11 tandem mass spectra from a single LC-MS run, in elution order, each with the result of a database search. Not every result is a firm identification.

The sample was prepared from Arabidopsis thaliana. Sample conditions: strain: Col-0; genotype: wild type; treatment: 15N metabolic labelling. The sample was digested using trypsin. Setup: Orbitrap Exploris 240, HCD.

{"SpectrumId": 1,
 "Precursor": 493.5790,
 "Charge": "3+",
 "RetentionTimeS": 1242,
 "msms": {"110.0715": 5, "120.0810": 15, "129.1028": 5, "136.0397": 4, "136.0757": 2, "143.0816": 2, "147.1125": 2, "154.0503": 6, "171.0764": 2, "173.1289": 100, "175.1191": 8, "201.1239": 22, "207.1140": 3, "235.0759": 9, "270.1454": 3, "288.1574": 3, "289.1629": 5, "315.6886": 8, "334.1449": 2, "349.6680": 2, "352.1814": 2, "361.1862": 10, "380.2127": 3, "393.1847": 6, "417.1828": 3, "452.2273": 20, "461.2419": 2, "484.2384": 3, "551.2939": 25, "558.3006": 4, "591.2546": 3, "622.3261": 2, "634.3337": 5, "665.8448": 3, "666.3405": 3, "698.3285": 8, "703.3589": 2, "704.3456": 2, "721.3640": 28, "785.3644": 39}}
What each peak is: [(147.1125, "y1+ +K"), (703.3589, "y6+"), (352.1814, "y6++"), (591.2546, "b5+"), (704.3456, "b6+ +I"), (129.1028, "y1-H2O+"), (110.0715, "imm(H)"), (120.0810, "imm(F)"), (136.0757, "imm(Y)")]
Suggested sequence: RDDFGIAGHAQYK via the M+1 peak
Confidence in the match: 0.45

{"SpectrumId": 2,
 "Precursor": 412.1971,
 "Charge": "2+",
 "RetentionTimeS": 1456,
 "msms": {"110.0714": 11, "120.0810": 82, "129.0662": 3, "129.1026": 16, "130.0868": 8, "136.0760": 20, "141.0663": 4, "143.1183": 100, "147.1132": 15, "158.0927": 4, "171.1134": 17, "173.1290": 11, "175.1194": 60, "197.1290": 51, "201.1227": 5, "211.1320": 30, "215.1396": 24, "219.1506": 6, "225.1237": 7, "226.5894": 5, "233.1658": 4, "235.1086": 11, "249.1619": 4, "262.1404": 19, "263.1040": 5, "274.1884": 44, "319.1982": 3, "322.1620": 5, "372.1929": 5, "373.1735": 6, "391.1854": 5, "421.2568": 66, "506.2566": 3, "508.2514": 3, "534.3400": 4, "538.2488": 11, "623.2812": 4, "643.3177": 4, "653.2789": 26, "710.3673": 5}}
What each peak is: [(147.1132, "y1+ +K"), (262.1404, "y2+ +D"), (391.1854, "y3+ +E"), (538.2488, "y4+ +F"), (653.2789, "y5+ +D"), (171.1134, "b2+ +GL"), (129.1026, "y1-H2O+"), (130.0868, "y1-NH3+"), (373.1735, "y3-H2O+"), (143.1183, "a2+"), (235.1086, "int(DF-CO)"), (263.1040, "int(DF)"), (120.0810, "imm(F)")]
Suggested sequence: GLDFEDK
Confidence in the match: 0.99
Modified residues: none
Monoisotopic mass: 822.3759 Da
Precursor error: +4.5 ppm

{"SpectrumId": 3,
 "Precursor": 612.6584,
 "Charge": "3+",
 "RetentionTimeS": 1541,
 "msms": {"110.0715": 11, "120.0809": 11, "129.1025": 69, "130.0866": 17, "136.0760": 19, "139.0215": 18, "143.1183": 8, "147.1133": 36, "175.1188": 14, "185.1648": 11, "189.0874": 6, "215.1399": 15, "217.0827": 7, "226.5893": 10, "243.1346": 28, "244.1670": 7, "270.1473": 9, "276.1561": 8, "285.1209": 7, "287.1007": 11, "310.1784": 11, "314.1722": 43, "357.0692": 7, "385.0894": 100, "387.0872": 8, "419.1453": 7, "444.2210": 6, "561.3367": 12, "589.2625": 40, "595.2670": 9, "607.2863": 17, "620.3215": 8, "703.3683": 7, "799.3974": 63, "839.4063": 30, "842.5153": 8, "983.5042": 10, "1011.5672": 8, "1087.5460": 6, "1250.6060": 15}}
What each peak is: [(147.1133, "y1+ +K"), (561.3367, "y5+"), (1087.5460, "y10+"), (1250.6060, "y11+ +Y"), (129.1025, "y1-H2O+"), (130.0866, "y1-NH3+"), (120.0809, "imm(F)"), (136.0760, "imm(Y)")]
Suggested sequence: KAVSTVYN[-17.0265]GEDKPGFLK
Confidence in the match: 0.35

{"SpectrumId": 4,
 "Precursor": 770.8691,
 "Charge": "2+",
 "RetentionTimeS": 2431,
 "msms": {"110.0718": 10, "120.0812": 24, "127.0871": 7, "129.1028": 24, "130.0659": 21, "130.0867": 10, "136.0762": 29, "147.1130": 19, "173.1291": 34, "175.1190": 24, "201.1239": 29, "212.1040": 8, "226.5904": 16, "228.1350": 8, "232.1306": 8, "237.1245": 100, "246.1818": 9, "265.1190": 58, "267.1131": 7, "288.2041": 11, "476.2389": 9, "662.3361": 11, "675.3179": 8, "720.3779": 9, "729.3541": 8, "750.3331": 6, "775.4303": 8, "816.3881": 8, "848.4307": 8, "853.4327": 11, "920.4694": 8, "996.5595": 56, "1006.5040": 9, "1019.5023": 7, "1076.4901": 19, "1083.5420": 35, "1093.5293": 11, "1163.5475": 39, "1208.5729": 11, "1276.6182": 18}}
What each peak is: [(147.1130, "y1+ +K"), (246.1818, "y2+ +V"), (476.2389, "y4+ +DD"), (662.3361, "y6+ +SV"), (775.4303, "y7+ +L"), (1019.5023, "y9+ +DQ[+0.9840]"), (1076.4901, "y10+ +G"), (1163.5475, "y11+ +S"), (1276.6182, "y12+ +I"), (265.1190, "b2+ +TY"), (129.1028, "y1-H2O+"), (130.0867, "y1-NH3+"), (237.1245, "a2+"), (173.1291, "int(IS-CO)"), (201.1239, "int(IS)"), (136.0762, "imm(Y)")]
Suggested sequence: TYISGDQ[+0.9840]LSVDDVK
Confidence in the match: 0.95
Modified residues: deamidation on Q7
Monoisotopic mass: 1539.7304 Da
Precursor error: -4.4 ppm

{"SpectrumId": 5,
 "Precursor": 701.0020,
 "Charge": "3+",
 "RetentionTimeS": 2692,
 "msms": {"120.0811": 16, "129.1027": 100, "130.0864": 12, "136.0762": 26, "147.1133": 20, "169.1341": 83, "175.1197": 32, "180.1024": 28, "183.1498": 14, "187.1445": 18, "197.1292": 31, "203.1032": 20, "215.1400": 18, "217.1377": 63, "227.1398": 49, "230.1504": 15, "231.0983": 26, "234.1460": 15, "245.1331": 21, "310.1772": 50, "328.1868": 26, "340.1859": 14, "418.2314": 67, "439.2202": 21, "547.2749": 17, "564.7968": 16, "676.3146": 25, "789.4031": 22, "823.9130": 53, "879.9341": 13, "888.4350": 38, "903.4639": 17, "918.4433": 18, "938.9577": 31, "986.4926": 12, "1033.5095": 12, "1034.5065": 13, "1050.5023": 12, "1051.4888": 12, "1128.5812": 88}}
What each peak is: [(175.1197, "y1+ +R"), (903.4639, "y7+"), (1050.5023, "y8+ +M[+15.9949]"), (245.1331, "b2+ +LM"), (1051.4888, "b9+"), (986.4926, "y8-CH4SO+"), (1033.5095, "b9-H2O+"), (217.1377, "a2+"), (136.0762, "imm(Y)"), (1034.5065, "b9-H2O+ isotope")]
Suggested sequence: LMEYGNMLVM[+15.9949]EQ[+0.9840]ENVKR
Confidence in the match: 0.15
Other possibilities: LMEYGNMLVM[+15.9949]EQEN[+0.9840]VKR [0.15]; LMEYGNM[+15.9949]LVMEQ[+0.9840]ENVKR [0.10]

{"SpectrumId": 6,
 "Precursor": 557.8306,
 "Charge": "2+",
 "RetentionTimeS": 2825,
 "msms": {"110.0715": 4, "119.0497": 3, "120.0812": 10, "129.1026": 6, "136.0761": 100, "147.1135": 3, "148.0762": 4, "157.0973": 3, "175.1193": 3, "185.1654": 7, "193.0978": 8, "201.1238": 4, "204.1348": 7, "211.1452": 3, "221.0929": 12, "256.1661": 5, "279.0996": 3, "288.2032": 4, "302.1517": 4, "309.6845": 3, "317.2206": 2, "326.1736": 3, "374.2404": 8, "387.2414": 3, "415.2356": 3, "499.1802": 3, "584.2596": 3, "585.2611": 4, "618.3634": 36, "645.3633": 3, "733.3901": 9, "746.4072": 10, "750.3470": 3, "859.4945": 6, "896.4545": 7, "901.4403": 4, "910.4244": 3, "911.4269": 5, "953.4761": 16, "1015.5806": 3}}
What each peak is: [(175.1193, "y1+ +R"), (288.2032, "y2+ +L"), (645.3633, "y5+ +IDQ[+0.9840]"), (746.4072, "y6+ +T"), (859.4945, "y7+ +I"), (1015.5806, "y9+ +GV"), (157.0973, "b2+ +VG"), (256.1661, "b3+ +V"), (129.1026, "a2+")]
Suggested sequence: VGVITIDQ[+0.9840]LR
Confidence in the match: 0.85
Modified residues: deamidation on Q8
Monoisotopic mass: 1113.6394 Da
Precursor error: +6.5 ppm

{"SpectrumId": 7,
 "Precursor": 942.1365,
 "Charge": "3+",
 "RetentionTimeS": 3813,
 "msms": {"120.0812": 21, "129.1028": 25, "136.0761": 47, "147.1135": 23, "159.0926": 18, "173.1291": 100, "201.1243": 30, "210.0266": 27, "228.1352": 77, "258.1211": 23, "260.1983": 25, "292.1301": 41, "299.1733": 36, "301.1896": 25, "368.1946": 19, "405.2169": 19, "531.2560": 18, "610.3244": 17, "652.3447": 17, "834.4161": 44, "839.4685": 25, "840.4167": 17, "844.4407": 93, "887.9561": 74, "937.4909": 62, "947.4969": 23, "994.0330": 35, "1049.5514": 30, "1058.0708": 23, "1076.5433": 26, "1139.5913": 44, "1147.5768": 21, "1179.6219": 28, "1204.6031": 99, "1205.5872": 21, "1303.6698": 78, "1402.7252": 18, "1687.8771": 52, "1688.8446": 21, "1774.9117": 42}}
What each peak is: [(147.1135, "y1+ +K"), (260.1983, "y2+ +I"), (1179.6219, "y10+"), (201.1243, "b2+ +TV"), (129.1028, "y1-H2O+"), (173.1291, "a2+"), (136.0761, "imm(Y)"), (159.0926, "imm(W)")]
Suggested sequence: TVSGIINGMDVQEWNPSTDKYIDIK via the M+1 peak
Confidence in the match: 0.25
Other possibilities: TVSGIIN[+0.9840]GMDVQEWNPSTDKYIDIK [0.25]

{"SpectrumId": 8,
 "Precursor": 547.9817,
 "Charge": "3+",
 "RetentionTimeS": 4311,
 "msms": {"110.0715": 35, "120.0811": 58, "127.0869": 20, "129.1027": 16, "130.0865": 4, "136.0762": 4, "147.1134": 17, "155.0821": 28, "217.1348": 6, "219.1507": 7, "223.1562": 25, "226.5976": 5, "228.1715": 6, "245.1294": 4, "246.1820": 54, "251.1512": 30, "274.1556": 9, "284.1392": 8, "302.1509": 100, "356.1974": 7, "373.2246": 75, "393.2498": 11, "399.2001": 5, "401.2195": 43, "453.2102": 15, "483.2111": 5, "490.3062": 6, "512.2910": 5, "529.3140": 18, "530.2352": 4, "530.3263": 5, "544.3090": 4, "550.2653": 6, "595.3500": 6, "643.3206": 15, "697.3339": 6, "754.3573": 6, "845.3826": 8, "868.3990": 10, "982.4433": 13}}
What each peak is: [(147.1134, "y1+ +K"), (595.3500, "y5+"), (544.3090, "b6+"), (129.1027, "y1-H2O+"), (130.0865, "y1-NH3+"), (120.0811, "imm(F)")]
Suggested sequence: KASLGSIEFITSLFK via the M+1 peak
Confidence in the match: 0.60

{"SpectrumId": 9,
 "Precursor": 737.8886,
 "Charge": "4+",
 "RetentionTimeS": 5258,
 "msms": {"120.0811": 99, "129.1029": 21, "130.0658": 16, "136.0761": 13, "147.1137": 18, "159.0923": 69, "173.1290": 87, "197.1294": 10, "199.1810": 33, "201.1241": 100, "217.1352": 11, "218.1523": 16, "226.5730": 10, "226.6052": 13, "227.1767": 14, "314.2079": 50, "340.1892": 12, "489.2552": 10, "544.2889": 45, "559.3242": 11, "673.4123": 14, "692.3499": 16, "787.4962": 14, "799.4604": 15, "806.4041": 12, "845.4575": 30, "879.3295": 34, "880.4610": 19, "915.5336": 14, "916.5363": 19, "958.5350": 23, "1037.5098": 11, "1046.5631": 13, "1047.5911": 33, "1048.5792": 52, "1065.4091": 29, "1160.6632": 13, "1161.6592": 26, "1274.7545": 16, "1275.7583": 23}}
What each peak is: none made
Suggested sequence: no peptide assigned

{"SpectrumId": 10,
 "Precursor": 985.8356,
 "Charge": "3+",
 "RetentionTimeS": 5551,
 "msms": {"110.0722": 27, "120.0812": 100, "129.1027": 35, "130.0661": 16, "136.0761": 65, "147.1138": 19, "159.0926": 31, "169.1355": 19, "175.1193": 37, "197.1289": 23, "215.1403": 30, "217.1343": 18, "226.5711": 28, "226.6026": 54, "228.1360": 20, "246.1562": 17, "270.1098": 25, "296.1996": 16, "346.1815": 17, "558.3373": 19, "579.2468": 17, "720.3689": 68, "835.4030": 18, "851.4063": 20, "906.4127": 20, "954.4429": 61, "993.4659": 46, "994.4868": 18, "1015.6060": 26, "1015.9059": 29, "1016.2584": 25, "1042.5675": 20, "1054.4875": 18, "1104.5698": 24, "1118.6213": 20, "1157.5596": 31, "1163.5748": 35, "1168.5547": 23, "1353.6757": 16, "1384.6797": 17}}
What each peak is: [(175.1193, "y1+ +R"), (246.1562, "y2+ +A"), (954.4429, "y8+"), (1168.5547, "y10+ +TI"), (1384.6797, "y12+ +SE"), (215.1403, "b2+ +TL"), (346.1815, "b3+ +M"), (558.3373, "b5+ +IV"), (197.1289, "b2-H2O+"), (136.0761, "imm(Y)")]
Suggested sequence: TLMIVNIC[+57.0215]PSVQTLSETISC[+57.0215]LNYAAR via the M+1 peak
Confidence in the match: 0.80
Other possibilities: TLMIVN[+0.9840]IC[+57.0215]PSVQTLSETISC[+57.0215]LNYAAR [0.05]

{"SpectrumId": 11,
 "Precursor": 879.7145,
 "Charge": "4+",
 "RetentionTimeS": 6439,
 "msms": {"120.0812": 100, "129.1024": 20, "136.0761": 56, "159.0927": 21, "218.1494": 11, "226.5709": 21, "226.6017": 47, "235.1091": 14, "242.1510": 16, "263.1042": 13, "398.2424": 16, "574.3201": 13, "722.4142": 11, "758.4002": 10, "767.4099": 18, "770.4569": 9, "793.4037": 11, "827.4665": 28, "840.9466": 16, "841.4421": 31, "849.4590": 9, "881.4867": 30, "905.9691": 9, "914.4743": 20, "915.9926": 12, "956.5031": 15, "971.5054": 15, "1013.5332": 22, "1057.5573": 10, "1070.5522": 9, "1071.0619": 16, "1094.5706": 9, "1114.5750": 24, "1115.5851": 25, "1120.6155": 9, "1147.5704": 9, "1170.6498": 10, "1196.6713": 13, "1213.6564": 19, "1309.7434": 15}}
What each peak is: [(218.1494, "y2+ +AK"), (574.3201, "y5+ +ENL"), (770.4569, "y7+ +PV"), (827.4665, "y8+ +G"), (956.5031, "y9+ +E"), (1013.5332, "y10+ +G"), (1114.5750, "y11+ +T"), (1213.6564, "y12+ +V"), (767.4099, "b14++"), (840.9466, "b15++ +F"), (914.4743, "b16++ +F"), (1070.5522, "b19++ +IQA"), (129.1024, "y1-H2O+"), (758.4002, "b14-H2O++"), (905.9691, "b16-NH3++"), (235.1091, "int(AY)"), (242.1510, "int(IQ)"), (120.0812, "imm(F)"), (136.0761, "imm(Y)"), (841.4421, "b15++ isotope"), (1071.0619, "b19++ isotope"), (1115.5851, "y11+ isotope")]
Suggested sequence: EIKN[+0.9840]GRLAMFAMLGFFIQAYVTGEGPVENLAK
Confidence in the match: 0.70